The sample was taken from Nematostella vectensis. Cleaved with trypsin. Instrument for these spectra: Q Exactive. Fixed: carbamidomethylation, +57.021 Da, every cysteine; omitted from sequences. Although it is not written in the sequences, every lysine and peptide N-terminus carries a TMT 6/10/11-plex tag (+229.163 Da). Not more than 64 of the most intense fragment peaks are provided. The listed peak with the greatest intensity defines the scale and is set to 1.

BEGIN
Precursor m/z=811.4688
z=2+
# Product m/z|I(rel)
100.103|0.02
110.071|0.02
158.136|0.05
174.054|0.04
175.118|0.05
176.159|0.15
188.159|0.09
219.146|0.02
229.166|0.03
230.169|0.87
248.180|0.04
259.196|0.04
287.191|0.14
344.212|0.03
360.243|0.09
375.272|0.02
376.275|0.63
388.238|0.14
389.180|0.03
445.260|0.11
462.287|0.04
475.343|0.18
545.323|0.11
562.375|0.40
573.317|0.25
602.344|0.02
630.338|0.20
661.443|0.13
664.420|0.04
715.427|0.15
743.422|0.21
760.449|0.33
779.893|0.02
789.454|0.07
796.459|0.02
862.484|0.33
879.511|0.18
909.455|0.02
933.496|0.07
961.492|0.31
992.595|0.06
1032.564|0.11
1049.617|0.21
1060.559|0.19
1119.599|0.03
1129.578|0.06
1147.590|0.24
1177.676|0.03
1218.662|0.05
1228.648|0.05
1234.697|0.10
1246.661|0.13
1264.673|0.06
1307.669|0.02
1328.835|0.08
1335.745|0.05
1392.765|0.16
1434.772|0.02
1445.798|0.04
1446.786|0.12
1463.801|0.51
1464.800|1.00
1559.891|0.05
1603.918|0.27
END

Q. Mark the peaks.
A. 230.169 [intact tag], 376.275 [y1], 562.375 [y3], 862.484 [y5-NH3], 961.492 [b7], 573.317 [b4], 1147.590 [b9], 743.422 [b6], 1049.617 [y7], 630.338 [b5], 1060.559 [b8], 475.343 [y2], 879.511 [y5], 715.427 [a6], 287.191 [b1], 388.238 [b2], 661.443 [y4], 1246.661 [b10], 545.323 [a4], 445.260 [b3], 1032.564 [a8], 1234.697 [y9], 360.243 [a2], 933.496 [a7], 1129.578 [b9-H2O], 992.595 [y6], 1335.745 [y10], 1218.662 [a10], 1228.648 [b10-H2O], 259.196 [a1], 1177.676 [y8], 1119.599 [a9], 389.180 [internal-GIW[+31.9898]], 602.344 [a5]

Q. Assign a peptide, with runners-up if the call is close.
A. GTGQGIW[+31.9898]VSVK
Assignment confidence: 0.90
Could also be: nothing close

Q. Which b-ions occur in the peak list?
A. b1, b2, b3, b4, b5, b6, b7, b8, b9 and b10.

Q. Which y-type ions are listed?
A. y1, y2, y3, y4, y5, y6, y7, y8, y9 and y10.

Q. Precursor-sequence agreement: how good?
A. The theoretical m/z is 811.4693, which gives an error of -0.6 ppm.

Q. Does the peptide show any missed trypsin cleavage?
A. No missed cleavages.